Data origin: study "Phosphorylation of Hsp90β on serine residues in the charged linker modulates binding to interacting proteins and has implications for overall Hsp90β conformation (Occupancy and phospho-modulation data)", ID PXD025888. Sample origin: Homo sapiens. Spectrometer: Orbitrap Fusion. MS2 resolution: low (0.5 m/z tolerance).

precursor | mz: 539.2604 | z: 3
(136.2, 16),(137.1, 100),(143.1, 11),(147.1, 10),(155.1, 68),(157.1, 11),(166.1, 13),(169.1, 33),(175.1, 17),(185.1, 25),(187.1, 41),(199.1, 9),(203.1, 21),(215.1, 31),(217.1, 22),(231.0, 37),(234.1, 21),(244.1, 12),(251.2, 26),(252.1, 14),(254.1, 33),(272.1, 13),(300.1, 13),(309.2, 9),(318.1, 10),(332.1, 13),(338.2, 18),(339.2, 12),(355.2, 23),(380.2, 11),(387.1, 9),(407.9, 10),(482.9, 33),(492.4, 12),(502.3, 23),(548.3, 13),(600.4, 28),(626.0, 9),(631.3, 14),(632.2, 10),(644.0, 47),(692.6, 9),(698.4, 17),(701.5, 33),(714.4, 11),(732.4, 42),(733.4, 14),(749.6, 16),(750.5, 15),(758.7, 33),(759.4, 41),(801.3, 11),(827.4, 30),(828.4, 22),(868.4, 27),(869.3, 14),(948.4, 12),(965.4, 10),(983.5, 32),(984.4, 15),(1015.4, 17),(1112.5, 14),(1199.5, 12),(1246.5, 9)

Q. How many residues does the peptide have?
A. Length: 14 residues.

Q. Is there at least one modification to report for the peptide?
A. Yes. Modification(s): a heavy SILAC label on K8 and a heavy SILAC label on K14.

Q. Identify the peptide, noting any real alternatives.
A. VDDSSEDK(+8.01)TEFTVK(+8.01) (99%)

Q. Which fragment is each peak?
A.
m/z 137.1: y(1)-H2O
m/z 155.1: y(1)
m/z 187.1: a(2)
m/z 215.1: b(2)
m/z 254.1: y(2)
m/z 338.2: y(3)-NH3
m/z 355.2: y(3)
m/z 492.4: y(8)^2+
m/z 502.3: y(4)
m/z 600.4: y(10)^2+
m/z 631.3: y(5)
m/z 644.0: y(11)^2+
m/z 701.5: y(12)^2+
m/z 714.4: y(6)-H2O
m/z 732.4: y(6)
m/z 733.4: y(6) isotope
m/z 758.7: y(13)^2+
m/z 868.4: y(7)
m/z 869.3: y(7) isotope
m/z 965.4: y(8)-H2O
m/z 983.5: y(8)
m/z 984.4: y(8) isotope
m/z 1112.5: y(9)
m/z 1199.5: y(10)

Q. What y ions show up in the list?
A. y1, y2, y3, y4, y5, y6, y7, y8, y9, y10, y11, y12 and y13.